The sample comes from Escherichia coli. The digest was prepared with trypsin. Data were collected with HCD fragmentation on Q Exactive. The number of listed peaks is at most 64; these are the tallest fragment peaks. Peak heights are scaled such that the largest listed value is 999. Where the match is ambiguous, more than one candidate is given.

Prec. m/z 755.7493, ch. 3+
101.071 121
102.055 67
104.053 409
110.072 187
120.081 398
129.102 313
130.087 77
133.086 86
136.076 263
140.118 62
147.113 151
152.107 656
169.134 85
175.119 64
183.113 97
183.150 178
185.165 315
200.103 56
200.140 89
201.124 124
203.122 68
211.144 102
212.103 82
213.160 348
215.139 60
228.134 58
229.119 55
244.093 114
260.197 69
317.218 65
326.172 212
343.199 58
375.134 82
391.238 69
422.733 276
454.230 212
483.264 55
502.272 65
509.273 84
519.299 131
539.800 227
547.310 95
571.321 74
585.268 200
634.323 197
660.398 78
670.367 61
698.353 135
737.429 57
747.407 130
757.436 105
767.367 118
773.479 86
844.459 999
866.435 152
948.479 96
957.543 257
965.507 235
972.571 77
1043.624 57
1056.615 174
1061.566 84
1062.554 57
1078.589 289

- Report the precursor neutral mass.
  The value is 2264.226 Da, the product of (m/z − 1.00728) and 3.

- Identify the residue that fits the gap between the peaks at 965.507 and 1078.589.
  Peak-to-peak difference 113.082; matches leucine or isoleucine (L/I), residue mass 113.084.

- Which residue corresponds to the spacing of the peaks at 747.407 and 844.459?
  With a residue mass of 97.053, proline (P) matches the gap of 97.052.

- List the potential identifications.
  1) VLVNDK[Crotonyl]GGNLMVLPLDQMLK (99%)

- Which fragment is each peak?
  844.459	y7
104.053	imm M
213.160	b2
185.165	a2
129.102	y1-H2O
1078.589	b10
422.733	y7^2
957.543	y8
965.507	b9
539.800	b10^2
326.172	int PLD
454.230	int PLDQ
585.268	int PLDQM
634.323	y5
183.150	int LP-CO
1056.615	y9
147.113	y1
698.353	int PLDQML
519.299	y4
747.407	y6
201.124	int LD-CO
101.071	imm Q
244.093	int DQ
211.144	int LP
948.479	b9-NH3
200.140	int NL-CO
1061.566	b10-NH3
375.134	int DQM
130.087	y1-NH3
260.197	y2
391.238	y3
502.272	y4-NH3
228.134	int NL
229.119	int LD

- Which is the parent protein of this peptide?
  Protein HflK (hflK, P0ABC8), residues 341 to 360.

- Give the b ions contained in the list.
  b2, b9 and b10.

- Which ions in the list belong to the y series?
  y1, y2, y3, y4, y5, y6, y7, y8 and y9.

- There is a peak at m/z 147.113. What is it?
  It is y1 at m/z 147.113: the last residue (K), charge 1+.